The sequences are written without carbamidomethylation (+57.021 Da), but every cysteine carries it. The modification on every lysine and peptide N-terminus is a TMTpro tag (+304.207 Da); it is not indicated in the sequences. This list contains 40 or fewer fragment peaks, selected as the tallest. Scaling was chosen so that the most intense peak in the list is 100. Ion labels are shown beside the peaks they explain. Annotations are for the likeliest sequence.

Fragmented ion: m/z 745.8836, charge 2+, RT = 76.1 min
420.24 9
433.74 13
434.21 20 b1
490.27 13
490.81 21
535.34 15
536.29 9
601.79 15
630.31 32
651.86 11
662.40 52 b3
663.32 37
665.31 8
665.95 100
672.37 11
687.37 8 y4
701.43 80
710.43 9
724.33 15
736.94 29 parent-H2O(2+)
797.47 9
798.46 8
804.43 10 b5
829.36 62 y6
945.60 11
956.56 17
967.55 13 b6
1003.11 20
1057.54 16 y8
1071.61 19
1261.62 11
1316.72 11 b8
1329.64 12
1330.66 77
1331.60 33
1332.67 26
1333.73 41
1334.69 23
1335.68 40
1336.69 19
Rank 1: ELDAAYWYR
How sure: 99%
Other possibilities: none
Mods: only the fixed ones; Monoisotopic mass: 1489.7526 Da; Intensity explained: 23%; Bonds covered: 5 of 8; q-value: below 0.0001; Organism: Streptomyces formicae

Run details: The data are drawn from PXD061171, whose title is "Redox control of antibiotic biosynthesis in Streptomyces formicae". Sample source (organism): Streptomyces formicae. Recorded for this sample: material: whole-cell biomass; medium: SFM agar; time: 5 days growth. Proteolysis: trypsin. Spectra from Orbitrap Eclipse, fragmentation method CID. Low-resolution MS/MS; allow 0.5 m/z on fragment masses.